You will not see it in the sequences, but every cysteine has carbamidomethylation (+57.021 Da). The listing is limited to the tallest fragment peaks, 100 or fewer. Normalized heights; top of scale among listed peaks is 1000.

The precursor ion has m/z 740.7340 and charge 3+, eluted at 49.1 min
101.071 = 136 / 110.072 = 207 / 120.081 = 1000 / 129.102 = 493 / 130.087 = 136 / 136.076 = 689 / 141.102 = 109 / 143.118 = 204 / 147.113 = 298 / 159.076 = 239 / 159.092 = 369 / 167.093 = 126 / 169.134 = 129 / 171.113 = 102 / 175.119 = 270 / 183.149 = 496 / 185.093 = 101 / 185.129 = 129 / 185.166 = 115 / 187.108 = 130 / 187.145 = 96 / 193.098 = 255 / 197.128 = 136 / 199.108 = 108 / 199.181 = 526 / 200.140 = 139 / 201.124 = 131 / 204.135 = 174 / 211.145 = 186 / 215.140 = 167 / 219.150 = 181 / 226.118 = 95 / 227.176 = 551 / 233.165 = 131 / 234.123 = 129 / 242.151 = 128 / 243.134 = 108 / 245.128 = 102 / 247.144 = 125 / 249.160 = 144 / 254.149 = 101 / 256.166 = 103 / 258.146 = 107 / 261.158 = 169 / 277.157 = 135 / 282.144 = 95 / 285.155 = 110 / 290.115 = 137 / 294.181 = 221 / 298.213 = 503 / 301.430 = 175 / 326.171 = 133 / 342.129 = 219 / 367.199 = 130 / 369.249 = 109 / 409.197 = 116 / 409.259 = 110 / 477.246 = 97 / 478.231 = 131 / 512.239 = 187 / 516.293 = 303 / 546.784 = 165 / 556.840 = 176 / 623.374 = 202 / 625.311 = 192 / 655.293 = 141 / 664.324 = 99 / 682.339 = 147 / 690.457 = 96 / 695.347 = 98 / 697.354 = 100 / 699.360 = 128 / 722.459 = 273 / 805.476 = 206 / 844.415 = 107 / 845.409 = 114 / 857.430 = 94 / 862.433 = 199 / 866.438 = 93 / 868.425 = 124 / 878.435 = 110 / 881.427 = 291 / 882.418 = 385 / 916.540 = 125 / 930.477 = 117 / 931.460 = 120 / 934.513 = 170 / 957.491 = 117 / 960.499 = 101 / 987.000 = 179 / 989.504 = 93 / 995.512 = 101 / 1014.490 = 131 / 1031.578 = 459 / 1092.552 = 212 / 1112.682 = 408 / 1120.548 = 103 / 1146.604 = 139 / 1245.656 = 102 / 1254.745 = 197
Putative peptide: LGNVESVYIVDPEDVALLFK - 0.99
Formula: C103H162N22O32
Intensity explained: 35%
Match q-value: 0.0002
Protein match: Cholesterol side-chain cleavage enzyme, mitochondrial (CYP11A1, O46515)
Protein's organism: Equus caballus
Neutral mass: 2219.180 Da
What each peak is:
imm(F) 120.08
imm(Y) 136.08
internal-ALL 298.21
y(1)-H2O 129.10
y(9) 1031.58
y(9)^2 516.29
y(1) 147.11
y(2) 294.18
internal-DPE 342.13
y(7) 805.48
a(2) 143.12
b(8) 862.43
y(3)^2 204.14
y(8) 934.51
b(7)-NH3 682.34
y(10) 1146.60
y(1)-NH3 130.09
y(2)-NH3 277.16
b(4)-NH3 367.20
b(7) 699.36
b(9)-H2O 957.49
b(8)-NH3 845.41
b(3) 285.16
b(8)-H2O 844.42
y(11) 1245.66
b(2) 171.11
y(6) 690.46

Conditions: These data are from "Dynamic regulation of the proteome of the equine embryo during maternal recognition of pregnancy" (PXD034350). The sample was taken from Equus caballus. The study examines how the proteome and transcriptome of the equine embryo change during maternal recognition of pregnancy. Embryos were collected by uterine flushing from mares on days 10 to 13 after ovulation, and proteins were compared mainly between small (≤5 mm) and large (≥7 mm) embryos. Sample details: material: embryo (conceptus). The digesting enzyme was trypsin. Spectra were acquired by HCD fragmentation; the instrument was Q Exactive HF.